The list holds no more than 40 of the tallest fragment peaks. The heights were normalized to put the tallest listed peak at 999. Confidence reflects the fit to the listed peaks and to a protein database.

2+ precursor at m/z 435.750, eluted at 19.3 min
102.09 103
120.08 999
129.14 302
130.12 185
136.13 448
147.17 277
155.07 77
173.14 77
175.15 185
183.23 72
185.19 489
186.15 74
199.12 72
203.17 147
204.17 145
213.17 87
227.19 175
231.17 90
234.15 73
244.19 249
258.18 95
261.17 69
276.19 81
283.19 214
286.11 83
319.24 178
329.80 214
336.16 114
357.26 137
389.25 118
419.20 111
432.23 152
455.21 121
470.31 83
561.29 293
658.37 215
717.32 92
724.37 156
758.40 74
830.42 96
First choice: EAAELPIK
Certainty: 0.75
Not ruled out: VLPPSTEK (0.15)
Assignments (first sequence): 102.09 [a1] | 129.14 [y1-18] | 147.17 [y1] | 173.14 [a2] | 183.23 [b2-18] | 244.19 [a3] | 357.26 [y3] | 470.31 [y4] | 724.37 [b7]

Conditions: Taxon: Mus musculus. Experimental condition: material: pancreatic cancer cells; genotype: wild type (parental); extract: cell surface biotinylation enrichment. Proteins were cut into peptides with trypsin. The mass spectrometer used was Orbitrap Fusion Lumos, with HCD as the fragmentation method. Fragment m/z values are accurate only to about 0.5.